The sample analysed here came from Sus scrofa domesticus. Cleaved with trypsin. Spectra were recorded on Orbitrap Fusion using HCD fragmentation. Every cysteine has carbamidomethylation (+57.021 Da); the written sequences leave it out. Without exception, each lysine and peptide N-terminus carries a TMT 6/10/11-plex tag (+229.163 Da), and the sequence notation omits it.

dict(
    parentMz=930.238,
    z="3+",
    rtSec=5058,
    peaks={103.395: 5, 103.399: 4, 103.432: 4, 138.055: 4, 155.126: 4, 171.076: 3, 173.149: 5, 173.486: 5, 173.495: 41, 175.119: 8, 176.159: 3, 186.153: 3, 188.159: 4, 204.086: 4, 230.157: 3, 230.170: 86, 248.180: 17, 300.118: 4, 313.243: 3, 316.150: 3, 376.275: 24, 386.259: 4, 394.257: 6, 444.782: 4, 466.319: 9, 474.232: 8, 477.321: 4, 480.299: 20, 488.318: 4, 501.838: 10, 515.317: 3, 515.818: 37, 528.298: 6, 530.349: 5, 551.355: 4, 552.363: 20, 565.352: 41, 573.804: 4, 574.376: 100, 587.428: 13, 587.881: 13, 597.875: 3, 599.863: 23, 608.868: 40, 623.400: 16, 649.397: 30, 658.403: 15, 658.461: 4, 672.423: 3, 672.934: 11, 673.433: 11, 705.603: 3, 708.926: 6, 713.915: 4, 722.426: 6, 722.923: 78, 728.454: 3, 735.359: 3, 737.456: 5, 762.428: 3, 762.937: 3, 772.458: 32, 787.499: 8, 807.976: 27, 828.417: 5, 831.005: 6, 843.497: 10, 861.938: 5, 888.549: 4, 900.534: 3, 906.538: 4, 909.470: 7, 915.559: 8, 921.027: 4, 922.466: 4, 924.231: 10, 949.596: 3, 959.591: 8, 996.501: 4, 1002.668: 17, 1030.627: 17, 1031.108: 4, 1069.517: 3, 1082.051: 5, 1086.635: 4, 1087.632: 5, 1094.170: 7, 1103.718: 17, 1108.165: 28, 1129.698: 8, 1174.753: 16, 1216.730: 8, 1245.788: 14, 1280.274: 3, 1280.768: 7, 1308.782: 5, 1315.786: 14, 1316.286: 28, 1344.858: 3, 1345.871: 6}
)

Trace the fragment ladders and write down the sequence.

With m/z 930.238 and charge 3+, the precursor has a neutral mass of 2787.692 Da.

y series (read from the C-terminus; start 19.018, water plus a proton):
y1 376.275: +357.257 = K(+229.16)
y2 477.321: +101.046 = T
y3 574.376: +97.055 = P
y5 1002.668: +428.292 = perhaps A + K(+229.16) (order unknown)
y6 1103.718: +101.050 = T
y7 1174.753: +71.035 = A
y8 1245.788: +71.035 = A
y9 1344.858: +99.070 = V
Gap from the last y ion to MH+: 1443.84 = a stretch of undetermined residues

b series, N-terminal end first, starting from the mass of a proton (1.007):
b1 587.428: +586.421 = K(+229.16) with the terminal +229.16
b2 658.461: +71.033 = A
b4 888.549: +230.088 = perhaps E + T (order unknown)
b5 959.591: +71.042 = A
b6 1030.627: +71.036 = A
b7 1129.698: +99.071 = V
b8 1216.730: +87.032 = S
b9 1315.786: +99.056 = V

Given the precursor mass, the b ion at 1315.786 and the y ion at 1344.858 break bonds that are 129.06 apart: E

That gives KA[230.088 Da]AAVSVEVAAT[428.292 Da]PTK; these steps do not settle the rest.

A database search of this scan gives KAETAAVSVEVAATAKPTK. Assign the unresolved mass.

ET weighs 230.090, for the gap of 230.088.
AK[TMT6plex] weighs 428.295, for the gap of 428.292.
Total: 2787.688 Da calculated, 2787.692 Da from the precursor.

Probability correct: 99%
Fragment annotation:
376.28,y1
477.32,y2
574.38,y3
466.32,y4^2+
1002.67,y5
501.84,y5^2+
1103.72,y6
552.36,y6^2+
1174.75,y7
587.88,y7^2+
1245.79,y8
623.40,y8^2+
1344.86,y9
672.93,y9^2+
737.46,y10^2+
915.56,y14^2+
587.43,b1
658.46,b2
394.26,b3^2+
888.55,b4
444.78,b4^2+
959.59,b5
480.30,b5^2+
1030.63,b6
515.82,b6^2+
1129.70,b7
565.35,b7^2+
1216.73,b8
608.87,b8^2+
1315.79,b9
658.40,b9^2+
722.92,b10^2+
772.46,b11^2+
807.98,b12^2+
843.50,b13^2+
1108.17,b16^2+
230.16,y2-H2O^2+
728.45,y10-H2O^2+
599.86,b8-H2O^2+
649.40,b9-H2O^2+
713.92,b10-H2O^2+
921.03,b15-NH3^2+
924.23,p-H2O^3+
316.15,int(SVE)
530.35,int(TAK)
230.17,intact tag
673.43,y9^2+ 13C